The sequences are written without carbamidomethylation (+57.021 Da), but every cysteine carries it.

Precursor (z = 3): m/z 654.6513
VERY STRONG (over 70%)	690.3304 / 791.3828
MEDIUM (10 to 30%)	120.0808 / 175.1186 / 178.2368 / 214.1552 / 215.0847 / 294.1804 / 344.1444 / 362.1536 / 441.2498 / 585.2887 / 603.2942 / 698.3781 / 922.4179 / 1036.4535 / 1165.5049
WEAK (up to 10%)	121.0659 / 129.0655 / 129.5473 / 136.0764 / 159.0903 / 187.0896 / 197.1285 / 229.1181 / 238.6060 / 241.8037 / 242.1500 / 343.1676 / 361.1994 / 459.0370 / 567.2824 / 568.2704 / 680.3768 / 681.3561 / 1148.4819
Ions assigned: 175.1186 y1 | 361.1994 y2 | 603.2942 y4 | 690.3304 y5 | 791.3828 y6 | 922.4179 y7 | 1036.4535 y8 | 1165.5049 y9 | 242.1500 b2 | 585.2887 b5 | 698.3781 b6 | 1148.4819 y9-NH3 | 567.2824 b5-H2O | 214.1552 a2 | 229.1181 internal LD | 344.1444 internal LDD | 159.0903 imm(W)
Candidate sequences:
  QILDDLVENMTSNQWR 99%
PTMs: none | Calculated monoisotopic mass: 1960.9313 Da | Precursor mass error: +0.4 ppm | Backbone bonds with an ion: 11 of 15 | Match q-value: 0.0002 | Protein: Proteasome-associated protein ECM29 homolog (LOC113495072, A0A7E5VME0) | Neutral mass: 1960.932 Da

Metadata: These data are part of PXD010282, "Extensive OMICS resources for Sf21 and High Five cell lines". Species listed for the study: Spodoptera frugiperda and Trichoplusia ni. Conditions of this sample: strain: High Five; material: cells; extract: tryptic peptides, high pH reversed-phase prefractionated; method: MaxQuant Andromeda peak list, HCD FTMS. Proteins were digested with trypsin. Processing: isotope clusters collapsed and converted to charge 1; other peaks left as measured.